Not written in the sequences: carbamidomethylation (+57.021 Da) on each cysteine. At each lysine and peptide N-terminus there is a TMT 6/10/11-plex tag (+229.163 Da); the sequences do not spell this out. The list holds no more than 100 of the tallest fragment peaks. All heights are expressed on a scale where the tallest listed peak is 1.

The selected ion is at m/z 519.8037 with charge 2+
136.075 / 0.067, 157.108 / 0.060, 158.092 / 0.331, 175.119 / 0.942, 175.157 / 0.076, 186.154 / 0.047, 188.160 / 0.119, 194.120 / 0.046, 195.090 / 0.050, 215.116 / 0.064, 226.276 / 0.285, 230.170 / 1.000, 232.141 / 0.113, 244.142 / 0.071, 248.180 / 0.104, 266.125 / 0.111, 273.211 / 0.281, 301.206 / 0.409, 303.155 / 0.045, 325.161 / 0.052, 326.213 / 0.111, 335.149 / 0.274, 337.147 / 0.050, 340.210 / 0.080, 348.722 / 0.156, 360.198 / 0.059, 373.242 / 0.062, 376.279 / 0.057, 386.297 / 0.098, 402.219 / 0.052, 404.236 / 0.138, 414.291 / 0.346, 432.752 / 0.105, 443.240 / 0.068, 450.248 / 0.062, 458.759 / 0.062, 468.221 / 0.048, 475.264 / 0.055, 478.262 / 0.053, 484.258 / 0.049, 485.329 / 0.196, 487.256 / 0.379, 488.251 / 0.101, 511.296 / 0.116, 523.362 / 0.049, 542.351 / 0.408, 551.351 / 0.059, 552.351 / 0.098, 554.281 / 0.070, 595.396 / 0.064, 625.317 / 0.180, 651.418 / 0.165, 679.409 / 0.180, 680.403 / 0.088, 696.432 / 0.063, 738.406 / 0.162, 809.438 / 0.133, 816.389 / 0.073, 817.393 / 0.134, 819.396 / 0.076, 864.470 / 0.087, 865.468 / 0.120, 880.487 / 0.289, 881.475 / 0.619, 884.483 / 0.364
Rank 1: ALAGHQGR (99%)
Elemental formula: C41[13C]4H76N15[15N]O12
Theoretical neutral mass: 1037.5933 Da
Error: -0.5 ppm
Bond coverage: 7 of 7
Fragment assignments:
ion	m/z
y1	175.119
y2	232.141
y3	360.198
y5	554.281
y6	625.317
y7	738.406
b1	301.206
b2	414.291
b3	485.329
b4	542.351
b5	679.409
b5(2+)	340.210
b6(2+)	404.236
b7(2+)	432.752
y1-H2O	157.108
y1-NH3	158.092
y2-NH3	215.116
a1	273.211
a2	386.297
a5	651.418
precursor-NH3(2+)	511.296
int HQ	266.125
tag ion	230.170

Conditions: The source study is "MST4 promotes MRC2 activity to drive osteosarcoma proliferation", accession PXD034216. Derived from Homo sapiens. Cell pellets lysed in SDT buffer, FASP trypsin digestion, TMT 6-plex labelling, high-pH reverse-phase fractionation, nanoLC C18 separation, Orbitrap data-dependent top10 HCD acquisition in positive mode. Peptides were generated by digestion with trypsin. Instrument and fragmentation method: Orbitrap Fusion, HCD.